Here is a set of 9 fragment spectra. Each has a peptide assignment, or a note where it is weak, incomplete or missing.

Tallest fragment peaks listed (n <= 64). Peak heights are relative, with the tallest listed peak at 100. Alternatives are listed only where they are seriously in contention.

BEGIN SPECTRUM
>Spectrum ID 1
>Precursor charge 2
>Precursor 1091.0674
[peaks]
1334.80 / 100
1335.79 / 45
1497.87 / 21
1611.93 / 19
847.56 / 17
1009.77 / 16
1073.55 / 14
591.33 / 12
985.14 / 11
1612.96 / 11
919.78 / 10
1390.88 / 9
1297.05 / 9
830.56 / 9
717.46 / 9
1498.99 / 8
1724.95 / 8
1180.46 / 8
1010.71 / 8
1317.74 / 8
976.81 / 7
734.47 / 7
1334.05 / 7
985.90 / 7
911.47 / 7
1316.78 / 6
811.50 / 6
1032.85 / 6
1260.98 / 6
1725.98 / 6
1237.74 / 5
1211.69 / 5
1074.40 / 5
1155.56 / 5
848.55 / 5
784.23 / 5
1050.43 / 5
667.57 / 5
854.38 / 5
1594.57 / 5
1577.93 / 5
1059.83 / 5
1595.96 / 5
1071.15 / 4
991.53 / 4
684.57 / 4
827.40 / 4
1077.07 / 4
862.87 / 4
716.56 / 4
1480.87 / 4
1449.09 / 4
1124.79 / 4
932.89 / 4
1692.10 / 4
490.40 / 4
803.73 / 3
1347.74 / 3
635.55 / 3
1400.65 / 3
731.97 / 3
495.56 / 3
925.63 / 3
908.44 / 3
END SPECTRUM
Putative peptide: VIMILNYPNNPTGYTPTHK[Label:13C(6)15N(2)]
Probability: 0.99
Assigned peaks: y4+ at 490.40 | y5+ at 591.33 | b6-NH3+ at 667.57 | b6+ at 684.57 | y7+ at 811.50 | b7-NH3+ at 830.56 | b7+ at 847.56 | b7+ 13C at 848.55 | y16++ at 919.78 | y17++ at 985.14 | y9+ at 1009.77 | y9+ 13C at 1010.71 | y11+ at 1237.74 | y12-H2O+ at 1316.78 | y12-NH3+ at 1317.74 | y12+ at 1334.80 | y12+ 13C at 1335.79 | y13-NH3+ at 1480.87 | y13+ at 1497.87 | y13+ 13C at 1498.99 | y14+ at 1611.93 | y14+ 13C at 1612.96 | b15+ at 1692.10 | y15+ at 1724.95 | y15+ 13C at 1725.98

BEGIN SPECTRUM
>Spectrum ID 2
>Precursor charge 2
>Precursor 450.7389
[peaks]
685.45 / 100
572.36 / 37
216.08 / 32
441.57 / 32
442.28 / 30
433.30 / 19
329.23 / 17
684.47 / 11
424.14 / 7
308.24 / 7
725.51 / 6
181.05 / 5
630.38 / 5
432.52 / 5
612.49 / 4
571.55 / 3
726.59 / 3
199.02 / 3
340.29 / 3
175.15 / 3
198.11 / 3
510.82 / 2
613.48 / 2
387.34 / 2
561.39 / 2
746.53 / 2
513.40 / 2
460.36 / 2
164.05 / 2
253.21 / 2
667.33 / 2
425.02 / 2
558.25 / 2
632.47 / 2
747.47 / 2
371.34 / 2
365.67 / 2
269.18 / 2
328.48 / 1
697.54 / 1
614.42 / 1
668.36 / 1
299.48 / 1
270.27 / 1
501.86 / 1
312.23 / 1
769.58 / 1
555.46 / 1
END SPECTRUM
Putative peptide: SQLMTANK[Label:13C(6)15N(2)]
Probability: 0.99
Assigned peaks: b2-H2O+ at 198.11 | b2-NH3+ at 199.02 | b2+ at 216.08 | b3+ at 329.23 | y3+ at 340.29 | p-H2O++ at 441.57 | b4+ at 460.36 | b5+ at 561.39 | y5+ at 572.36 | y6+ at 685.45 | b7+ at 746.53

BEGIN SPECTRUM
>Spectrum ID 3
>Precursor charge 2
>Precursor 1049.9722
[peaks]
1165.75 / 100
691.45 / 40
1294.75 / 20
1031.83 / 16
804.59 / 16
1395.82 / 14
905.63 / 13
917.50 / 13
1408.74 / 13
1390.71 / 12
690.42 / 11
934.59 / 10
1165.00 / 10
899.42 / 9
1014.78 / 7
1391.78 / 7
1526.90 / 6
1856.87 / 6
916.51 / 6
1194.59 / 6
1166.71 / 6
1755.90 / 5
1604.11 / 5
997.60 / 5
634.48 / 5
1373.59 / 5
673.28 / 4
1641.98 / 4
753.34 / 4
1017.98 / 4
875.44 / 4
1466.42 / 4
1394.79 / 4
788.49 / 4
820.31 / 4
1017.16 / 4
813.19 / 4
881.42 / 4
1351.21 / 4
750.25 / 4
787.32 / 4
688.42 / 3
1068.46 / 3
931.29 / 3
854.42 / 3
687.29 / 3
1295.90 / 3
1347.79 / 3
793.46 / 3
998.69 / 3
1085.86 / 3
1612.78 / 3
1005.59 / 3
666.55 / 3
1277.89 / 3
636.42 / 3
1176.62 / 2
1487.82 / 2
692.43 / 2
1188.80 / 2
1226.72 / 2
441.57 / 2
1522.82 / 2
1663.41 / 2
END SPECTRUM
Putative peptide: NQTNDMTEPYTIGGGTYAR[Label:13C(6)15N(4)]
Probability: 0.99
Assigned peaks: y6+ at 634.48 | b6-NH3+ at 687.29 | y7+ at 691.45 | y7+ 13C at 692.43 | b7-NH3+ at 788.49 | y8+ at 804.59 | y9+ at 905.63 | b8-H2O+ at 916.51 | b8-NH3+ at 917.50 | b8+ at 934.59 | y11+ at 1165.75 | b10-H2O+ at 1176.62 | b10+ at 1194.59 | y12+ at 1294.75 | y12+ 13C at 1295.90 | b12-H2O+ at 1390.71 | y13+ at 1395.82 | b12+ at 1408.74 | b14+ at 1522.82 | y14+ at 1526.90 | y15+ at 1641.98 | y16+ at 1755.90

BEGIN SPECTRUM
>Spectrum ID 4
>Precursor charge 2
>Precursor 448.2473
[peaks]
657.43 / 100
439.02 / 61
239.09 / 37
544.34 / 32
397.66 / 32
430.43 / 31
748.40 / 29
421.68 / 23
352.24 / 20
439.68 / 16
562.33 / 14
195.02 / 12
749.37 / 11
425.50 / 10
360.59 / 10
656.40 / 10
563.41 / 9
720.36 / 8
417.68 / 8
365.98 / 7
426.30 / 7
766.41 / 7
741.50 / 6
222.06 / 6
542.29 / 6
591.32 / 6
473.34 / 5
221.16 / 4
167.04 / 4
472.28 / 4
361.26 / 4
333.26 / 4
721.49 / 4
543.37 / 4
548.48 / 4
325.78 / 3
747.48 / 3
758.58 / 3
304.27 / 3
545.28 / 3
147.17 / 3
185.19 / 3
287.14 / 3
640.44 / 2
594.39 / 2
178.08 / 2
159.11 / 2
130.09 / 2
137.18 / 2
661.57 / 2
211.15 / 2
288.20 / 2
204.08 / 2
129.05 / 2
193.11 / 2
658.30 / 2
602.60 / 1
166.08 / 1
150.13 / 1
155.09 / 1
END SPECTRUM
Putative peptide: THLANGFK[Label:13C(6)15N(2)]
Probability: 0.99
Assigned peaks: a2+ at 211.15 | b2-H2O+ at 221.16 | b2+ at 239.09 | b3+ at 352.24 | y7++ at 397.66 | p-H2O++ at 439.02 | y4+ at 473.34 | y5+ at 544.34 | y5+ 13C at 545.28 | b6+ at 594.39 | y6-NH3+ at 640.44 | y6+ at 657.43 | y6+ 13C at 658.30 | b7+ at 741.50

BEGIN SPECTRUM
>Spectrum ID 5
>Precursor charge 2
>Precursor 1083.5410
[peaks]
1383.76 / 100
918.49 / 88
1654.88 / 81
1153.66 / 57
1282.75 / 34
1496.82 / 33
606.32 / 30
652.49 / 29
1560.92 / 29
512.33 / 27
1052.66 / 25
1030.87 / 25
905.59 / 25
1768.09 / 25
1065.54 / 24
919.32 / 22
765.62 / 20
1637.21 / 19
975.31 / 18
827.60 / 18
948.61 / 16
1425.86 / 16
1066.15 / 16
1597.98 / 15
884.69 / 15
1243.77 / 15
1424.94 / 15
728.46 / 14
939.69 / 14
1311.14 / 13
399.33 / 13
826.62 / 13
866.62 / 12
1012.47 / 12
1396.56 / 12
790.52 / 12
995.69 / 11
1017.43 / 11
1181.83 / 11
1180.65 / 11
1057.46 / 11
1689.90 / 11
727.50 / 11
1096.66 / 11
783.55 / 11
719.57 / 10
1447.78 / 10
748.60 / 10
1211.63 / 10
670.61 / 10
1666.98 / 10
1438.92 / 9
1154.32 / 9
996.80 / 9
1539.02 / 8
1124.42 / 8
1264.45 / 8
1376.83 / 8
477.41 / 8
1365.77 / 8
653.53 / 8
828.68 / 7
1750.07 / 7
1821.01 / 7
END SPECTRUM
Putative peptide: [Carbamidomethyl]-VNQIGTLTETFDAIEMAQK
Probability: 0.70
Other candidates: another sequence or form [0.30]
Assigned peaks: b3+ at 399.33 | y4+ at 477.41 | b4+ at 512.33 | y5+ at 606.32 | b6-H2O+ at 652.49 | b6+ at 670.61 | y6+ at 719.57 | b7-H2O+ at 765.62 | b7+ at 783.55 | y7+ at 790.52 | b8-H2O+ at 866.62 | b8+ or y16++ at 884.69 | y8+ at 905.59 | y17-H2O++ at 939.69 | y17++ at 948.61 | b9-H2O+ at 995.69 | b9-H2O+ 13C at 996.80 | y9+ at 1052.66 | b10-H2O+ at 1096.66 | y10+ at 1153.66 | b11-H2O+ at 1243.77 | y11+ at 1282.75 | y12-H2O+ at 1365.77 | b12+ at 1376.83 | y12+ at 1383.76 | b13+ at 1447.78 | y13+ at 1496.82 | b14+ at 1560.92 | y14+ at 1597.98 | y15+ at 1654.88 | b15+ at 1689.90 | y16-H2O+ at 1750.07 | y16+ at 1768.09 | b16+ at 1821.01

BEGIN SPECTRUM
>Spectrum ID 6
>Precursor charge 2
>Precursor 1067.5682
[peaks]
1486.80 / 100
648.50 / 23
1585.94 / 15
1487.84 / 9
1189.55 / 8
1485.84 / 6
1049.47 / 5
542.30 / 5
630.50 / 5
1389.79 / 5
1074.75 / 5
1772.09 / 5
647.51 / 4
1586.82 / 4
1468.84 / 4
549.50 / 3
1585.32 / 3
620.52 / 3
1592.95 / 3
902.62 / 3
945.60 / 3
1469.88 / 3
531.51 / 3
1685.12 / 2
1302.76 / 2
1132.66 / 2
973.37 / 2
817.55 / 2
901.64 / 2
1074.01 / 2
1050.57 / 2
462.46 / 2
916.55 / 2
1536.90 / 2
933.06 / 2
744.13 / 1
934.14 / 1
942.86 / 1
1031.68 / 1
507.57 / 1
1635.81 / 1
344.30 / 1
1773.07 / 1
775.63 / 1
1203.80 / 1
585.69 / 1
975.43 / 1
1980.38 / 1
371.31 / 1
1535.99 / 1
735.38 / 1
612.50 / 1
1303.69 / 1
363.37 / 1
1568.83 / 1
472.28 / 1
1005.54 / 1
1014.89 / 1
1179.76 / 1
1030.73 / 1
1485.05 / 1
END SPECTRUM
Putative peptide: K[Label:13C(6)15N(2)]LISVVPSIDTGVC[Carbamidomethyl]DQQTR[Label:13C(6)15N(4)]
Probability: 0.99
Assigned peaks: b5-H2O+ at 531.51 | y4+ at 542.30 | b5+ at 549.50 | a6+ at 620.52 | b6-H2O+ at 630.50 | b6+ at 648.50 | y6+ at 817.55 | y7+ at 916.55 | b9+ at 945.60 | y8+ at 973.37 | y9+ at 1074.75 | y10+ at 1189.55 | y11+ at 1302.76 | y11+ 13C at 1303.69 | y12+ at 1389.79 | y13-H2O+ at 1468.84 | y13+ at 1486.80 | y13+ 13C at 1487.84 | y14+ at 1585.94 | y14+ 13C at 1586.82 | b15+ at 1592.95 | y15+ at 1685.12 | y16+ at 1772.09 | y16+ 13C at 1773.07

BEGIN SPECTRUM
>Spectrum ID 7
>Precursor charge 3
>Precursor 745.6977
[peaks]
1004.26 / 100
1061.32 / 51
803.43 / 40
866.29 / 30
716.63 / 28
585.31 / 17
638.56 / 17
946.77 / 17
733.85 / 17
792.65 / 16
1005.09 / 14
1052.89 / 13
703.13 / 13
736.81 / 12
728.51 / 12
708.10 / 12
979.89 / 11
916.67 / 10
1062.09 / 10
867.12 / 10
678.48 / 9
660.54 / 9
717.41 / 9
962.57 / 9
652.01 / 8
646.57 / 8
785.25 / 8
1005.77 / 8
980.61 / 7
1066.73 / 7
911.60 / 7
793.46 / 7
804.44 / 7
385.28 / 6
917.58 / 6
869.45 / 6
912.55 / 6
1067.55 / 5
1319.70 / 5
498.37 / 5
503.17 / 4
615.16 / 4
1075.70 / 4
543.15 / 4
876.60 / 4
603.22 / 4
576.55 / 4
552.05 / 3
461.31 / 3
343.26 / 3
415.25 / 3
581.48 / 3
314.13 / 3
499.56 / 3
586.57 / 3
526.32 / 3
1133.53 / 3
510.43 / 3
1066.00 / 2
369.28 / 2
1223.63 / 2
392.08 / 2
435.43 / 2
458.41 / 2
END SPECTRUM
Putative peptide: FEDLFSK[Label:13C(6)15N(2)]EEWLSMSLAER[Label:13C(6)15N(4)]
Probability: 0.99
Assigned peaks: y2+ at 314.13 | y3+ at 385.28 | b3+ at 392.08 | y4+ at 498.37 | y9++ at 552.05 | y5+ at 585.31 | b10++ at 660.54 | b11-H2O++ at 708.10 | b11++ or y6+ at 716.63 | y13++ at 792.65 | y7+ at 803.43 | y7+ 13C at 804.44 | y14++ at 866.29 | b14++ at 869.45 | y8+ at 916.67 | y8+ 13C at 917.58 | y16++ at 979.89 | b8+ at 1004.26 | b8+ 13C at 1005.09 | b9+ at 1133.53 | b10+ at 1319.70

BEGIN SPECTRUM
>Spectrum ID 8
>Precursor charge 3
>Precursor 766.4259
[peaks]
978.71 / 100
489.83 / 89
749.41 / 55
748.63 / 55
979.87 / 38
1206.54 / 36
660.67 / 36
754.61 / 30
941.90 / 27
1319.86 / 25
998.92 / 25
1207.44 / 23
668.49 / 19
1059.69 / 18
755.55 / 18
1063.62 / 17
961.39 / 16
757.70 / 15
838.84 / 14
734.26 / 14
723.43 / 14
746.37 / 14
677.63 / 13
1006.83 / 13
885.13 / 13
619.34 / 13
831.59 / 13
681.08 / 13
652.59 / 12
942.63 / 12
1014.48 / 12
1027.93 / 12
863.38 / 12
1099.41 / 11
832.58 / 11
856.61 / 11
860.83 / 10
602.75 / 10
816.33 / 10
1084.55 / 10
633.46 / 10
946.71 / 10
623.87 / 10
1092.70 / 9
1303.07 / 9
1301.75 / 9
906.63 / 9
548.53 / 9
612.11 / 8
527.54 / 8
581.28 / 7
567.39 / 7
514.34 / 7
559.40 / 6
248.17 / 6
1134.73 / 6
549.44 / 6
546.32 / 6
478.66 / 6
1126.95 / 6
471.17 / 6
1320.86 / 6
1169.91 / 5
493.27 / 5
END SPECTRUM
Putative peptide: LFSIGEALIDFIPNVTNANLK[Label:13C(6)15N(2)]
Probability: 0.90
Assigned peaks: y9++ at 489.83 | y10++ at 546.32 | y5+ at 567.39 | b12++ at 660.67 | y6+ at 668.49 | y12++ at 677.63 | y13++ at 734.26 | b8+ at 831.59 | y9+ at 978.71 | y9+ 13C at 979.87 | b19-H2O++ at 1006.83 | b10+ at 1059.69 | y20++ at 1092.70 | b12+ at 1319.86 | b12+ 13C at 1320.86

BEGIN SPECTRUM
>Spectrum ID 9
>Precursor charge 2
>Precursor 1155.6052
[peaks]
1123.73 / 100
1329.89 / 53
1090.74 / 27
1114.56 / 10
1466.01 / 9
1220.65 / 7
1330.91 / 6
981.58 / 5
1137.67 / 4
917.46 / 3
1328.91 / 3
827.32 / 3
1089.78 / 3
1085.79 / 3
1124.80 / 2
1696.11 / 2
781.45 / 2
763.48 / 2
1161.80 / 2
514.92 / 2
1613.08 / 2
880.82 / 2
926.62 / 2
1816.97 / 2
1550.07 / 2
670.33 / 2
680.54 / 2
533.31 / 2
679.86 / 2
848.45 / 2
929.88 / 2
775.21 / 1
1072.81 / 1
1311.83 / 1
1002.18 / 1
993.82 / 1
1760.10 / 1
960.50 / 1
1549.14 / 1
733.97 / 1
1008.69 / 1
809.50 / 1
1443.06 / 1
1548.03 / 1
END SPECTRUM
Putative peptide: YGSGSVFM[Oxidation]K[Label:13C(6)15N(2)]PAAPGTGVIAGGPVR[Label:13C(6)15N(4)]
Probability: 0.90
Assigned peaks: b6-H2O+ at 533.31 | b8-H2O+ at 827.32 | b9+ at 981.58 | y12+ at 1090.74 | y13+ at 1161.80 | b12+ at 1220.65 | y15+ at 1329.89 | y15+ 13C at 1330.91 | y16+ at 1466.01

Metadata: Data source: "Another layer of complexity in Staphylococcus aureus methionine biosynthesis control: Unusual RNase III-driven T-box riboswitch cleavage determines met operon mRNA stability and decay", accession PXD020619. Sample source (organism): Staphylococcus aureus subsp. aureus str. Newman. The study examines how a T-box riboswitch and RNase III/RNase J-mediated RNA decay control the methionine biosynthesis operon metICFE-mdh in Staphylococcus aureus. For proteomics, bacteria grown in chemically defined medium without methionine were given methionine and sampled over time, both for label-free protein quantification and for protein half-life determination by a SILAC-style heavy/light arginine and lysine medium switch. The digestion used trypsin. MS2 resolution: low (0.5 m/z tolerance).